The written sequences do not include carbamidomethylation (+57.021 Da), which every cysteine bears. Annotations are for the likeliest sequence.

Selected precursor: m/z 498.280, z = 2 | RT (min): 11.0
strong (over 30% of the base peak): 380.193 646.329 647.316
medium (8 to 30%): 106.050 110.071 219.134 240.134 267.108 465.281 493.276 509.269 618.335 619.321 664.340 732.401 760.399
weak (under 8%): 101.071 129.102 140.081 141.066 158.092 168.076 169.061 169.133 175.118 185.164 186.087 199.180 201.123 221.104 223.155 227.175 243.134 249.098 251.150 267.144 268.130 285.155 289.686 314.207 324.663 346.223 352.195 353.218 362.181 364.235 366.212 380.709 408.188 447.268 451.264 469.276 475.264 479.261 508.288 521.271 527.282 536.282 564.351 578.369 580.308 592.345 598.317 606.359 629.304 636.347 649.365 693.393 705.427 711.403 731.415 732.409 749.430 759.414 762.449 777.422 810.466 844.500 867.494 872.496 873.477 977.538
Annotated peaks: {"y1 +S": 106.05, "y2 +L": 219.13, "y4 +HI": 469.28, "y5 +E": 598.32, "y6 +L": 711.40, "y7 +V": 810.47, "y8 +G": 867.49, "b2 +QG": 186.09, "b3 +V": 285.16, "b5 +LE": 527.28, "b6 +H": 664.34, "b7 +I": 777.42, "y2-H2O": 201.12, "y3-H2O": 314.21, "y4-H2O": 451.26, "y5-H2O": 580.31, "y6-H2O": 693.39, "b2-H2O": 168.08, "b2-NH3": 169.06, "b3-H2O": 267.14, "b3-NH3": 268.13, "b5-H2O": 509.27, "b6-H2O": 646.33, "b6-NH3": 647.32, "b7-H2O": 759.41, "b7-NH3": 760.40, "b8-H2O": 872.50, "b8-NH3": 873.48, "a1": 101.07, "a2": 158.09, "a6": 636.35, "a7": 749.43, "int IL-CO": 199.18, "int HI-CO": 223.16, "int IL": 227.18, "int LE": 243.13, "int EH-H2O": 249.10, "int HI": 251.15, "int EH": 267.11, "int LEH-H2O": 362.18, "int HIL": 364.24, "int LEH": 380.19, "int VLEH": 479.26, "int LEHI": 493.28, "imm(H)": 110.07}
Assignment: QGVLEHILS
Confidence in the match: 0.99
Modified residues: none | Theoretical neutral mass: 994.5447 Da | Measured neutral mass: 994.545 Da | Order not shown by the fragments: none

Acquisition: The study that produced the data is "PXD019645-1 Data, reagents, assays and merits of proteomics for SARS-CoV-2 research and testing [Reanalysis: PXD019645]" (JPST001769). Proteolytic enzyme: trypsin. Instrument used: Orbitrap Fusion Lumos.